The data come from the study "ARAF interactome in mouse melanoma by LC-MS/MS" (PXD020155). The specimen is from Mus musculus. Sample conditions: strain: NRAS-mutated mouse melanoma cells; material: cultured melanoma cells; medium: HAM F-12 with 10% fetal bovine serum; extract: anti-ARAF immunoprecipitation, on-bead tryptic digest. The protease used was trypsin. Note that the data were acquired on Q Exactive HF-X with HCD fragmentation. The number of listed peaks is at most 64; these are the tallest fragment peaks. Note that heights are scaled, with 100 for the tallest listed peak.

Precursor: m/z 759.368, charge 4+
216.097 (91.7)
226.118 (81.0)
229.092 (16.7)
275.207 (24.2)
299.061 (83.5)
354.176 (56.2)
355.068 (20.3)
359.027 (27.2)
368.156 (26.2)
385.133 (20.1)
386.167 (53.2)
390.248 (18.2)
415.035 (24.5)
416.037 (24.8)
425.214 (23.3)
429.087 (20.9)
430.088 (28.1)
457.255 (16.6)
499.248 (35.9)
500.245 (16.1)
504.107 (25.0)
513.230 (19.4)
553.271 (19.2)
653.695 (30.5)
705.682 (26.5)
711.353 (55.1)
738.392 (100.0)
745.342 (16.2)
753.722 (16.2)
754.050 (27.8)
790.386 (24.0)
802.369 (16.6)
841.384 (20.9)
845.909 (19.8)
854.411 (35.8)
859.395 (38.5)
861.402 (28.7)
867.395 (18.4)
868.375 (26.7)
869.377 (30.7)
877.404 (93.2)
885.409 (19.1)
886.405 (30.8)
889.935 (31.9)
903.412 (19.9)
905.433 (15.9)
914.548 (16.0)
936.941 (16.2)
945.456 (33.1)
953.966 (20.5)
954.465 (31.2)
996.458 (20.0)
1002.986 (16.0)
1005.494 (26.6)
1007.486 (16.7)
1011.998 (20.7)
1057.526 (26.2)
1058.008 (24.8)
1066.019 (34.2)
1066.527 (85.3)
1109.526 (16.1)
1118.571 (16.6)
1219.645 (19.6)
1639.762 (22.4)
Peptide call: NTSTINNGTPQQAQSMAATIKPGDDW[Dioxidation]KK
Reliability: 35%
Next best: anything else 65%
Neutral mass: 3033.443 Da
What each peak is:
y2 +KK: 275.207
y7: 877.404
y8 +K: 1005.494
y9 +I: 1118.571
y10 +T: 1219.645
y14++: 790.386
y15++ +Q: 854.411
y16++ +A: 889.935
y17++ +Q: 953.966
y19++ +PQ: 1066.527
y19+++: 711.353
b2 +NT: 216.097
b7: 745.342
b8 +G: 802.369
b9 +T: 903.412
y7-H2O: 859.395
y15-NH3++: 845.909
y17-NH3++: 945.456
y19-H2O++: 1057.526
y19-NH3++: 1058.008
b4-H2O: 386.167
b5-H2O: 499.248
b9-H2O: 885.409
internal PQ: 226.118
internal NN: 229.092
internal PQQ: 354.176
internal PGDD: 385.133
internal PQQA: 425.214
internal PQQAQ: 553.271
y17++ isotope: 954.465